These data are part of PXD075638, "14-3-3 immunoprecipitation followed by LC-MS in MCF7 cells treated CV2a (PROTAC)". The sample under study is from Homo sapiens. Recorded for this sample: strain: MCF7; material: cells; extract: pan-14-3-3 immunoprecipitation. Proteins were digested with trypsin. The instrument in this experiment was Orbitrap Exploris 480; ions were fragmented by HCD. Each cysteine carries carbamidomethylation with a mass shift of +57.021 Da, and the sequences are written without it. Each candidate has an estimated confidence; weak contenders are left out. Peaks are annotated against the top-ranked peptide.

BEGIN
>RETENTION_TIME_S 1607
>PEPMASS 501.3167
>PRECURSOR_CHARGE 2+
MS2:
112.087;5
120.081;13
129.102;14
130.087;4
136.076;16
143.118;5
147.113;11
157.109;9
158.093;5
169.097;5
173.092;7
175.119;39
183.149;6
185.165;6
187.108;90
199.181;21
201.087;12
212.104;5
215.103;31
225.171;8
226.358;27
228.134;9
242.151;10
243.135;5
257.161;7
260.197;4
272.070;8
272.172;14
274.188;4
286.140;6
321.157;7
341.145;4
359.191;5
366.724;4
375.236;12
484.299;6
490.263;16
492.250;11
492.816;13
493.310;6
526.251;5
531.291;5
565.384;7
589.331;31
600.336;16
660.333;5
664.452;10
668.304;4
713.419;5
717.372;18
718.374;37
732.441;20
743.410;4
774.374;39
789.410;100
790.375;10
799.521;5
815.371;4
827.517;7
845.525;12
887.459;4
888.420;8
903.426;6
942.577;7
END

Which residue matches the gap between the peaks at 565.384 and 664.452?
Taking the difference yields 99.068, in agreement with valine (V), residue mass 99.068.

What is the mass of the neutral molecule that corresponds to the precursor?
In daltons, 1000.619, from (m/z − 1.00728) × 2.

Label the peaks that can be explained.
112.087 = immonium R-NH3; 136.076 = immonium Y; 157.109 = y1-H2O; 158.093 = y1-NH3; 175.119 = y1; 274.188 = b5-H2O++; 321.157 = y2-NH3; 366.724 = y6++; 565.384 = b5; 664.452 = b6; 732.441 = y6; 799.521 = a7; 827.517 = b7; 845.525 = y7

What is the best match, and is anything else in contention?
RIPVVVYR - 99%

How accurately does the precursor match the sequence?
From the calculated m/z, 501.3164, an error of +0.7 ppm follows.

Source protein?
Phosphatidylinositol-3,5-bisphosphate 3-phosphatase MTMR4 (MTMR4, Q9NYA4), residues 215 to 222.